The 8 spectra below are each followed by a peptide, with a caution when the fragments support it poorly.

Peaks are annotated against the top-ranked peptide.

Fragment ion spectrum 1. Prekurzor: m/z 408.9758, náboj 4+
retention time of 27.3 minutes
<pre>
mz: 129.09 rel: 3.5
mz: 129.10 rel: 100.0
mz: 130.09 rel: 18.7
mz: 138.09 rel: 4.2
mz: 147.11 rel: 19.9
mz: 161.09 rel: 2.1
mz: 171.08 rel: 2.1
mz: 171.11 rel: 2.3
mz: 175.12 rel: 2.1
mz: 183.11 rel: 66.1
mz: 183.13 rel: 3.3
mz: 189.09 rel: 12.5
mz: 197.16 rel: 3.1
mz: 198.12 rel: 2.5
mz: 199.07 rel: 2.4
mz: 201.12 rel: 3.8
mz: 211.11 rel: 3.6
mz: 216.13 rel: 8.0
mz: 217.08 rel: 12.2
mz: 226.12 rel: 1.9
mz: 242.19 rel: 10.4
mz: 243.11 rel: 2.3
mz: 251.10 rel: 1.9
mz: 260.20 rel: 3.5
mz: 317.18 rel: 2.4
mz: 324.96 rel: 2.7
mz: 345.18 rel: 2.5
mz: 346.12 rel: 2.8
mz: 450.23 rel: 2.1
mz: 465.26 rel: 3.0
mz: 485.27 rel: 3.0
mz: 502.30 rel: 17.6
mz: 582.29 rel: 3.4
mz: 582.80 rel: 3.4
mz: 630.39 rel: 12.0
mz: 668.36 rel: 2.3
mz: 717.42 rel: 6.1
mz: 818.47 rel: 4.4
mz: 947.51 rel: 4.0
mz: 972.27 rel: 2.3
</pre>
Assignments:
m/z 147.11: y1 +K
m/z 260.20: y2 +I
m/z 502.30: y4 +NQ
m/z 630.39: y5 +K
m/z 717.42: y6 +S
m/z 818.47: y7 +T
m/z 947.51: y8 +E
m/z 582.29: y10^2 +SE
m/z 129.10: y1-18
m/z 130.09: y1-17
m/z 242.19: y2-18
m/z 485.27: y4-17
m/z 465.26: y8-18^2
m/z 211.11: b2-18
m/z 668.36: b6-18
m/z 201.12: a2
m/z 317.18: internal TSK
m/z 345.18: internal KSE
m/z 346.12: internal SEE
Top hit: EVLKSEETSKNQIK 99%

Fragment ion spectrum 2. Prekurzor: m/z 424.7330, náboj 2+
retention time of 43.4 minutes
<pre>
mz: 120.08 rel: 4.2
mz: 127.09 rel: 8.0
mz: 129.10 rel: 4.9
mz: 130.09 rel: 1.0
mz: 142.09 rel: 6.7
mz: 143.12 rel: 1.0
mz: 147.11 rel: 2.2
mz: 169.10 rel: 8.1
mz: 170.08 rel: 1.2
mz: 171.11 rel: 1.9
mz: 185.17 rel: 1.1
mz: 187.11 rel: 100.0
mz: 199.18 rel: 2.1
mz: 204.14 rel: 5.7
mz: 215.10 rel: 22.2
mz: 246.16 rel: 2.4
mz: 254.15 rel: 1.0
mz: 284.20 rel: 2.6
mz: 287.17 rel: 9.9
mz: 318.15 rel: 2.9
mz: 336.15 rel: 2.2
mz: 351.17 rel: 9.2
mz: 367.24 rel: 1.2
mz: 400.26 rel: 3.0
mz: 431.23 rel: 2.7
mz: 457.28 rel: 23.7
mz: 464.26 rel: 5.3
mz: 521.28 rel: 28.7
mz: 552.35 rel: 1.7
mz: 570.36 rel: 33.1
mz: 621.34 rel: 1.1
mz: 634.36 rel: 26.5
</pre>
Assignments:
m/z 147.11: y1 +K
m/z 204.14: y2 +G
m/z 351.17: y3 +M(ox)
m/z 464.26: y4 +L
m/z 521.28: y5 +G
m/z 634.36: y6 +L
m/z 215.10: b2 +DV
m/z 129.10: y1-18
m/z 130.09: y1-17
m/z 287.17: y3-64
m/z 400.26: y4-64
m/z 457.28: y5-64
m/z 570.36: y6-64
m/z 187.11: a2
m/z 143.12: internal LG-28
m/z 171.11: internal LG
m/z 284.20: internal LGL
m/z 318.15: internal GLM(ox)
m/z 431.23: internal LGLM(ox)
Top hit: DVLGLM(ox)GK 99%

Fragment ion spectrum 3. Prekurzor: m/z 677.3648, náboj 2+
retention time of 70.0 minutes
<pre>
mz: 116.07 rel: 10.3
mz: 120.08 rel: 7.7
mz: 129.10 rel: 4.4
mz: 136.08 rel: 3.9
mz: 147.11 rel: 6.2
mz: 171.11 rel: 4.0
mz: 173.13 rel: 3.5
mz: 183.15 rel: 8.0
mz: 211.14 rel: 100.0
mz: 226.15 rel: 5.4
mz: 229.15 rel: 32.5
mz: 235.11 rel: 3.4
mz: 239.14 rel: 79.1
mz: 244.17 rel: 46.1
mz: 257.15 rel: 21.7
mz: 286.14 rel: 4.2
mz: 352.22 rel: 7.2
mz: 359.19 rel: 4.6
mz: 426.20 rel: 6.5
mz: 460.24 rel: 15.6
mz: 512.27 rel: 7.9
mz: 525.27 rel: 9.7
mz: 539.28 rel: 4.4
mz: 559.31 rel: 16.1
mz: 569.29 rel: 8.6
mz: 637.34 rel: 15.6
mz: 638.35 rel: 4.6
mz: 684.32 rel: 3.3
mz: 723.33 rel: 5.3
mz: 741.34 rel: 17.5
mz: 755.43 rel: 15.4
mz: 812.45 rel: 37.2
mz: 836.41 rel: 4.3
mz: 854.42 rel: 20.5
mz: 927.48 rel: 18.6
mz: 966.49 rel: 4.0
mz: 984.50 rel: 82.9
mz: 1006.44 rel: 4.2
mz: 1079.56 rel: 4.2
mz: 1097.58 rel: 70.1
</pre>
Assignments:
m/z 147.11: y1 +K
m/z 244.17: y2 +P
m/z 359.19: y3 +D
m/z 460.24: y4 +T
m/z 559.31: y5 +V
m/z 755.43: y7 +PV
m/z 812.45: y8 +G
m/z 927.48: y9 +D
m/z 984.50: y10 +G
m/z 1097.58: y11 +L
m/z 257.15: b2 +(ac)-TL
m/z 129.10: y1-18
m/z 226.15: y2-18
m/z 966.49: y10-18
m/z 239.14: b2-18
m/z 352.22: b3-18
m/z 116.07: a1
m/z 229.15: a2
m/z 171.11: internal LG
m/z 286.14: internal LGD
m/z 512.27: internal PVVTD
Top hit: (ac)-TLLGDGPVVTDPK 99%

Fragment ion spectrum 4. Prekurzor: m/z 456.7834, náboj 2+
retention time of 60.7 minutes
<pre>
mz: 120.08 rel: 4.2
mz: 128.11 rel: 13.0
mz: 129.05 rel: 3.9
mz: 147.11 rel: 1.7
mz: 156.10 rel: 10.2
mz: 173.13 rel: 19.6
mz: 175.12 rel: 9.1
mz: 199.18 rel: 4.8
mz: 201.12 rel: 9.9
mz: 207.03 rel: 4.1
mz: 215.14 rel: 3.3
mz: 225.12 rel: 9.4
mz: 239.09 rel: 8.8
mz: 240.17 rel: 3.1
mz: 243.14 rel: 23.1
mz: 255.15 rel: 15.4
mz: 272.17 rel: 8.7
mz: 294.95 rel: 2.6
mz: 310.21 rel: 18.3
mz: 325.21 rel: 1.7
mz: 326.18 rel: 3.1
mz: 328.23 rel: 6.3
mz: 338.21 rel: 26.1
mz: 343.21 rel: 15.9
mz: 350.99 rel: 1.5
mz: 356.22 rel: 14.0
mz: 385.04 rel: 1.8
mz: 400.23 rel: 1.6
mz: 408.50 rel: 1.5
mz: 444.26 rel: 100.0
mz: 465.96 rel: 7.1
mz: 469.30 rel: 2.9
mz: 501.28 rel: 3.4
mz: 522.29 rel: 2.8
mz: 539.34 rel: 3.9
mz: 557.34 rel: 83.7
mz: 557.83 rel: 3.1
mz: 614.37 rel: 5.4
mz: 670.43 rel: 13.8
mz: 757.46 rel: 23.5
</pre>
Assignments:
m/z 175.12: y1 +R
m/z 272.17: y2 +P
m/z 343.21: y3 +A
m/z 444.26: y4 +T
m/z 557.34: y5 +I
m/z 670.43: y6 +L
m/z 757.46: y7 +S
m/z 156.10: b1 +(ac)-L
m/z 243.14: b2 +S
m/z 356.22: b3 +L
m/z 469.30: b4 +I
m/z 255.15: y2-17
m/z 326.18: y3-17
m/z 539.34: y5-18
m/z 225.12: b2-18
m/z 338.21: b3-18
m/z 128.11: a1
m/z 215.14: a2
m/z 328.23: a3
m/z 173.13: internal SL-28
m/z 201.12: internal SL
Top hit: (ac)-LSLITAPR 99%

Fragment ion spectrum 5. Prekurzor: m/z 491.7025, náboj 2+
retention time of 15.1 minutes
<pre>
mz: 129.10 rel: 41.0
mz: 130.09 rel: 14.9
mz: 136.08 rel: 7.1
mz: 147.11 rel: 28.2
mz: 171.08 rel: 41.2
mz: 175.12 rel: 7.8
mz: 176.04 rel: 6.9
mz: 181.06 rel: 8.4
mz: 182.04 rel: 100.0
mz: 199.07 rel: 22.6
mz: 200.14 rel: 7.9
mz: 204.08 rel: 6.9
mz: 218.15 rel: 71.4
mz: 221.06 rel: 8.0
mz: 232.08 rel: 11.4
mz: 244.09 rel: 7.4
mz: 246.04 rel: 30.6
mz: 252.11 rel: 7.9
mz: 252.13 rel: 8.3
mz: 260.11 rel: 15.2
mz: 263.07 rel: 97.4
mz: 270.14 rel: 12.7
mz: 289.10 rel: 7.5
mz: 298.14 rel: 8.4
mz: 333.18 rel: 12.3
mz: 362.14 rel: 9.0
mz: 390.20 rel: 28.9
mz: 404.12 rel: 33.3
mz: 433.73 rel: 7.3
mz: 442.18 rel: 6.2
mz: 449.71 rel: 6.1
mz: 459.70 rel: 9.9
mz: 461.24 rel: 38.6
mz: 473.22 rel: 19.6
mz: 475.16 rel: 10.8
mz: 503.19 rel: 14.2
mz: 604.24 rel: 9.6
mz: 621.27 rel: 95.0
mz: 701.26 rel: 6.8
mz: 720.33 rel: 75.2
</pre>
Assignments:
m/z 147.11: y1 +K
m/z 218.15: y2 +A
m/z 333.18: y3 +D
m/z 390.20: y4 +G
m/z 461.24: y5 +A
m/z 621.27: y6 +C(cam)
m/z 720.33: y7 +V
m/z 263.07: b2 +DM(ox)
m/z 362.14: b3 +V
m/z 129.10: y1-18
m/z 130.09: y1-17
m/z 200.14: y2-18
m/z 604.24: y6-17
m/z 199.07: b2-64
m/z 298.14: b3-64
m/z 701.26: b7-64
m/z 459.70: parent-64^2
m/z 204.08: internal C(cam)A-28
m/z 232.08: internal C(cam)A
m/z 244.09: internal AGD
m/z 260.11: internal VC(cam)
m/z 289.10: internal C(cam)AG
m/z 404.12: internal C(cam)AGD
Top hit: DM(ox)VC(cam)AGDAK 99%

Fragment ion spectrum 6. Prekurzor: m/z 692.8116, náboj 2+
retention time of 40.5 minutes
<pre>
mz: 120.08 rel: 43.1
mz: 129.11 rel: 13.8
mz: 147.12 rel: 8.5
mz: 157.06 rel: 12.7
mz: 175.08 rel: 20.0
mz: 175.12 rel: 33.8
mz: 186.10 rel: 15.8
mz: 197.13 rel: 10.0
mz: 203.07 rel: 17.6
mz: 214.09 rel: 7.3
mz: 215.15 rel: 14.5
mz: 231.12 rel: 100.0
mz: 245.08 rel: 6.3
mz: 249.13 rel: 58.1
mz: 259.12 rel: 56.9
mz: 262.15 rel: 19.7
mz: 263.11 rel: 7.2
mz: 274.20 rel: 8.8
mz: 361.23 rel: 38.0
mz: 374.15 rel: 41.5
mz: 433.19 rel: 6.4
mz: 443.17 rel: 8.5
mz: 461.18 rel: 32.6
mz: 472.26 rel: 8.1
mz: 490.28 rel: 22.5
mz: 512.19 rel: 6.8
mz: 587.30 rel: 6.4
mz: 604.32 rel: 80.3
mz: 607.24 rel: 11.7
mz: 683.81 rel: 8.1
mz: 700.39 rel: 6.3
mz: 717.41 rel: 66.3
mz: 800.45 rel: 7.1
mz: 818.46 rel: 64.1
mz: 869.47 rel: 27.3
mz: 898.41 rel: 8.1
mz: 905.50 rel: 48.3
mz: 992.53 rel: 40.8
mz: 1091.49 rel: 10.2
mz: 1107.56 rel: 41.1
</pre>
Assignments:
m/z 1091.49: y10-17
m/z 683.81: parent-18^2
Top hit: EFDSSTLN(deam)ESVR 50%; alternatively EFDSSTLNESVR selected as M+1 5%
The 1 Da shift has two readings: isotope or deamidation.

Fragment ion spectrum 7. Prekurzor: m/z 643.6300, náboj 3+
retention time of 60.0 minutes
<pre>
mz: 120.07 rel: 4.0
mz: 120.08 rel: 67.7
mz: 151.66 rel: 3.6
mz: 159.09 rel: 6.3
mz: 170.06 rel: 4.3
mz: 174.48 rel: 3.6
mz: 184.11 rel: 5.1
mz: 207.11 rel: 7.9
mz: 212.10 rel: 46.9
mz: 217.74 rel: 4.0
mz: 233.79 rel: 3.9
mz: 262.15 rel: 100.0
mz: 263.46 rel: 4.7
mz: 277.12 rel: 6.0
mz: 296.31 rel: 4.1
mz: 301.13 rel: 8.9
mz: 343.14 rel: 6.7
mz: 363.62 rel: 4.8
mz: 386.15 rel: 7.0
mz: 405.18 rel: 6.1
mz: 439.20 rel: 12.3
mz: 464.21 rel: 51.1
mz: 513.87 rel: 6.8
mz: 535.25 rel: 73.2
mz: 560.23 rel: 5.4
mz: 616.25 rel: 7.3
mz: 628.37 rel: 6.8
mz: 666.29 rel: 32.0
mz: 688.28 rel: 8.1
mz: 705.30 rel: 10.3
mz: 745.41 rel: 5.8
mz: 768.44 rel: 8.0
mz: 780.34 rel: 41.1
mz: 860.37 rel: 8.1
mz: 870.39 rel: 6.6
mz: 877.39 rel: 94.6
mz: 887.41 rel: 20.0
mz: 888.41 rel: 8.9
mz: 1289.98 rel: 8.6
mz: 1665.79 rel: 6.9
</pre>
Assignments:
m/z 262.15: y2 +SR
m/z 464.21: y4 +SD
m/z 535.25: y5 +A
m/z 666.29: y6 +M
m/z 780.34: y7 +N
m/z 877.39: y8 +P
m/z 439.20: y8^2
m/z 301.13: b2 +WN
m/z 705.30: b5 +FEQ
m/z 860.37: y8-17
m/z 688.28: b5-17
m/z 887.41: b7-18
m/z 184.11: internal PN-28
m/z 212.10: internal PN
m/z 277.12: internal FE
m/z 343.14: internal PNM
m/z 405.18: internal FEQ
m/z 616.25: internal PNMASD
m/z 120.08: imm. F
m/z 159.09: imm. W
Top hit: WNFEQISFPNMASDSR 99%

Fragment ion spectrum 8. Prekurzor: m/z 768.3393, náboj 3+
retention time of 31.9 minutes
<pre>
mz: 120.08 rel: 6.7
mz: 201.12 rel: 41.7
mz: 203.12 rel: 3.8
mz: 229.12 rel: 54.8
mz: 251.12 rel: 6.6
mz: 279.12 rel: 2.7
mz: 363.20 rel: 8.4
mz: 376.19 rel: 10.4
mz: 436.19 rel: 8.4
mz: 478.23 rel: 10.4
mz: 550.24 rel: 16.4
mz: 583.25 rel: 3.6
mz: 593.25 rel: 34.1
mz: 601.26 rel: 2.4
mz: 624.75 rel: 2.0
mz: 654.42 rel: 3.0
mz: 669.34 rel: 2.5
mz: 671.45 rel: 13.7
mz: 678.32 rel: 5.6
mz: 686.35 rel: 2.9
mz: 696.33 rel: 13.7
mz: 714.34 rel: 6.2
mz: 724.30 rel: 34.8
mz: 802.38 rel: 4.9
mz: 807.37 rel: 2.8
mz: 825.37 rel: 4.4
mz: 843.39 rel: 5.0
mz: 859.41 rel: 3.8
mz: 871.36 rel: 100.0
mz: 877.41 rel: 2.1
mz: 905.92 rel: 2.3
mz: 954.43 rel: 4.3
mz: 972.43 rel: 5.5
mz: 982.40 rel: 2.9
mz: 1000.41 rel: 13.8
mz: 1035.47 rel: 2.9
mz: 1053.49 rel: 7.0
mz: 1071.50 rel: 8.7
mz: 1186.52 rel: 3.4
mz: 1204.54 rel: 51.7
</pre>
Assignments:
m/z 363.20: y3 +TSR
m/z 478.23: y4 +D
m/z 593.25: y5 +D
m/z 724.30: y6 +M
m/z 871.36: y7 +F
m/z 436.19: y7^2
m/z 1000.41: y8 +E
m/z 550.24: y9^2 +V
m/z 1204.54: b11
m/z 982.40: y8-18
m/z 1186.52: b11-18
m/z 201.12: internal VE-28
m/z 229.12: internal VE
m/z 251.12: internal FM-28
m/z 279.12: internal FM
m/z 376.19: internal VEF
m/z 120.08: imm. F
Top hit: TGSQ(deam)GQC(cam)TQVRVEFMDDTSR 30%; alternatively TGSQGQC(cam)TQ(deam)VRVEFMDDTSR 25%; alternatively TGSQGQ(deam)C(cam)TQVRVEFMDDTSR 25%
Same sequence; the site is what is uncertain.

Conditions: The sample was prepared from Homo sapiens. Proteins were digested with trypsin. Fragmentation was carried out by HCD.